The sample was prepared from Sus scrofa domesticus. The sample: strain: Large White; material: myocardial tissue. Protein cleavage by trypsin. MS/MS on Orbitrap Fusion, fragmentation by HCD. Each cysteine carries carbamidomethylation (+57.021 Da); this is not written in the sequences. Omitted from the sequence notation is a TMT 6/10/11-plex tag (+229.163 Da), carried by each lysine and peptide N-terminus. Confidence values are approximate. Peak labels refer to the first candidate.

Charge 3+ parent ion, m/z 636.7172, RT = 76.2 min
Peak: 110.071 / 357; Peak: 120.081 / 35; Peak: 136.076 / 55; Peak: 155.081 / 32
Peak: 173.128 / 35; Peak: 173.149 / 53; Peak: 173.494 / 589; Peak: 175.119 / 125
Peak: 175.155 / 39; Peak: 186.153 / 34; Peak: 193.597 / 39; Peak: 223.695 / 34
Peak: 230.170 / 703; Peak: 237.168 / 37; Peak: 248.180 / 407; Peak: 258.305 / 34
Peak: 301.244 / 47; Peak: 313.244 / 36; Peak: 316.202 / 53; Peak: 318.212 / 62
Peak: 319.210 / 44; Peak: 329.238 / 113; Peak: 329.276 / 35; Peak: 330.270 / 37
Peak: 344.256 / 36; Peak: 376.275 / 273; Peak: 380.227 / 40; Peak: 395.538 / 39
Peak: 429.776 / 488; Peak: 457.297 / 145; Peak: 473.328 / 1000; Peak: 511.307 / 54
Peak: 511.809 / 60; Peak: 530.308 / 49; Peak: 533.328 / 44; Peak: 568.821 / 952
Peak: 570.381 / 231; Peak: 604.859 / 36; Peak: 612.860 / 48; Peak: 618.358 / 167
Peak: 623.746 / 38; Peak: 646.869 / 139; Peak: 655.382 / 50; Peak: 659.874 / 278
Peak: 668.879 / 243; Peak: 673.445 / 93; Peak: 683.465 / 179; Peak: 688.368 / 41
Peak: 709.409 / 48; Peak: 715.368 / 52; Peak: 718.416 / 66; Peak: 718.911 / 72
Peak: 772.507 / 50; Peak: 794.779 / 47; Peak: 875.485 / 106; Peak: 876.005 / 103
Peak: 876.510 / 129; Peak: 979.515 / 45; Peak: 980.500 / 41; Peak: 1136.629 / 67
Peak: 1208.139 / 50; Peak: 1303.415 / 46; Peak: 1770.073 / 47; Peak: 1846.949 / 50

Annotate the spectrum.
{"376.275": "y1 +K", "473.328": "y2 +P", "237.168": "y2++", "673.445": "y4 +TV", "772.507": "y5 +V", "329.238": "b1 +V", "429.776": "b4++ +KGD", "511.307": "b5++ +Y", "1136.629": "b6 +D", "568.821": "b6++", "618.358": "b7++ +V", "668.879": "b8++ +T", "718.416": "b9++ +V", "659.874": "b8-H2O++", "709.409": "b9-H2O++", "301.244": "a1", "136.076": "Y immonium", "230.170": "tag ion", "511.809": "b5++ isotope", "718.911": "b9++ isotope"}

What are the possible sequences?
VKGDYDVTVPK - secure

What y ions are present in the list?
y1, y2, y4 and y5.

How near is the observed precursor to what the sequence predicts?
m/z calculated: 636.7185. Resulting error: -2.0 ppm.